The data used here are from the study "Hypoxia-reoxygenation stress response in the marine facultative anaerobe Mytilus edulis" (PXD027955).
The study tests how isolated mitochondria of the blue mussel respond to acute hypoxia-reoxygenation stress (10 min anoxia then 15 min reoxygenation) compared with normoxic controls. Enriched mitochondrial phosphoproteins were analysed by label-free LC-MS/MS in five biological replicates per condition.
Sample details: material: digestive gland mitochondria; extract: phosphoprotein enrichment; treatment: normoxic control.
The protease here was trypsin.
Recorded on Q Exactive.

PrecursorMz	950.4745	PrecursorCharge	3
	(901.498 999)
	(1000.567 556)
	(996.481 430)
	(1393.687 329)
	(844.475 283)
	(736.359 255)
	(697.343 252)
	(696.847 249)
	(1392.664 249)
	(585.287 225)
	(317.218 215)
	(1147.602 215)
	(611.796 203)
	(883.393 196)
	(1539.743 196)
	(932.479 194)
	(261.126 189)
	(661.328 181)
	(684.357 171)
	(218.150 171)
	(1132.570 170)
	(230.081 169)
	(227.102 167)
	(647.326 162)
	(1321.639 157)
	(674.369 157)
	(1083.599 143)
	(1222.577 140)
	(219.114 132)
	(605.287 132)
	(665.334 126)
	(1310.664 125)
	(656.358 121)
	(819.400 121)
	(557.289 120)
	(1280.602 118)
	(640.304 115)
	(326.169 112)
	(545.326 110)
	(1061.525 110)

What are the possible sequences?
IM[+15.9949]AGELDHLPEVAFYM[+15.9949]VGGIEEVVAK (very high, 99%)

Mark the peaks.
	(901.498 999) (y9)
	(1000.567 556) (y10)
	(996.481 430) (b9)
	(1393.687 329) (n/a)
	(844.475 283) (y8)
	(736.359 255) (n/a)
	(697.343 252) (b13^2 13C)
	(696.847 249) (b13^2)
	(1392.664 249) (b13)
	(585.287 225) (n/a)
	(317.218 215) (y3)
	(1147.602 215) (y11)
	(611.796 203) (b11^2)
	(883.393 196) (b8)
	(1539.743 196) (b14)
	(932.479 194) (b9-64)
	(261.126 189) (b2)
	(661.328 181) (b12^2)
	(684.357 171) (n/a)
	(218.150 171) (y2)
	(1132.570 170) (n/a)
	(230.081 169) (n/a)
	(227.102 167) (internal-PE)
	(647.326 162) (y12-17^2)
	(1321.639 157) (b12)
	(674.369 157) (y6)
	(1083.599 143) (y11-64)
	(1222.577 140) (b11)
	(219.114 132) (internal-AF)
	(605.287 132) (n/a)
	(665.334 126) (n/a)
	(1310.664 125) (y12)
	(656.358 121) (y6-18)
	(819.400 121) (b8-64)
	(557.289 120) (n/a)
	(1280.602 118) (n/a)
	(640.304 115) (n/a)
	(326.169 112) (internal-PEV)
	(545.326 110) (y5)
	(1061.525 110) (n/a)

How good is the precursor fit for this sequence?
The theoretical value, m/z 950.4748, yields a relative error of -0.4 ppm.

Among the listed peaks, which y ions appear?
y2, y3, y5, y6, y8, y9, y10, y11 and y12.

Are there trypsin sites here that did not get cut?
No missed sites.

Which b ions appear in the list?
b2, b8, b9, b11, b12, b13 and b14.